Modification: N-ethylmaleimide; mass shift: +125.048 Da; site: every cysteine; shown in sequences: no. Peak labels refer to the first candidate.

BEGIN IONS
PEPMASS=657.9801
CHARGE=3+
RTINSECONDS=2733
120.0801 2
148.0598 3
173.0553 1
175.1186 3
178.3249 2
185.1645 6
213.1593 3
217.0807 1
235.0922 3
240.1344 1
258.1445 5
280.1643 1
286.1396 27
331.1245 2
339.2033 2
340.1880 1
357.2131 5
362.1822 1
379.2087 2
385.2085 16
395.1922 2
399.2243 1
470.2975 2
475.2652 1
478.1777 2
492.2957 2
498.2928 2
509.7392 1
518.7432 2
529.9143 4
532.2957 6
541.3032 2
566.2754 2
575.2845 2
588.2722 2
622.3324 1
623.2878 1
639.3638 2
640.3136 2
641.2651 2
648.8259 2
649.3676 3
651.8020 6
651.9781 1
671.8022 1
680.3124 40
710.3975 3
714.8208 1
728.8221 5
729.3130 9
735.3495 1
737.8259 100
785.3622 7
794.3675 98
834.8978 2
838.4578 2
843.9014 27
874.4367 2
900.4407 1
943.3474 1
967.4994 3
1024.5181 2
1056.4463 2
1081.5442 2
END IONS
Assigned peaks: y13^2+ 737.83, y14^2+ 794.37, y12^2+ 680.31, b3 286.14, y15^2+ 843.90, b4 385.21, y13-17^2+ 729.31, y14-18^2+ 785.36, y4 532.30, int. IV-28 185.16, y11^2+ 651.80, a4 357.21, y13-18^2+ 728.82, a3 258.14, int. IV 213.16, y1 175.12, a5 470.30, b5 498.29, y15-18^2+ 834.90, immonium F 120.08, y12-17^2+ 671.80, y16^2+ 900.44, parent-18^3+ 651.98, y10^2+ 623.29, b2 173.06
Candidate peptides:
#1 GDIVIDGGNSH(+15.99)FPDSNRR (prob. 60%)
#2 GDIVIDGGNSHFP(+15.99)DSNRR (prob. 5%)
#3 anything else (prob. 35%)
Neutral mass: 1970.918 Da

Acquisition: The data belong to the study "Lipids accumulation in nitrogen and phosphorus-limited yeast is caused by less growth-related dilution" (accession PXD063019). Species listed for the study: Yarrowia lipolytica and Rhodotorula toruloides. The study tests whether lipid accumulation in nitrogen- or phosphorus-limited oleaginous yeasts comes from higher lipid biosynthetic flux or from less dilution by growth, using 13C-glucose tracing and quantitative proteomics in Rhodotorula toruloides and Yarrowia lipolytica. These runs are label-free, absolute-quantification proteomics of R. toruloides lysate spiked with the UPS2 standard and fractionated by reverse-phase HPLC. Experimental condition: strain: IFO0880; material: cells; method: label-free data-dependent acquisition, Orbitrap Fusion Lumos. Proteins were digested with trypsin. Tandem mass spectra were obtained by HCD.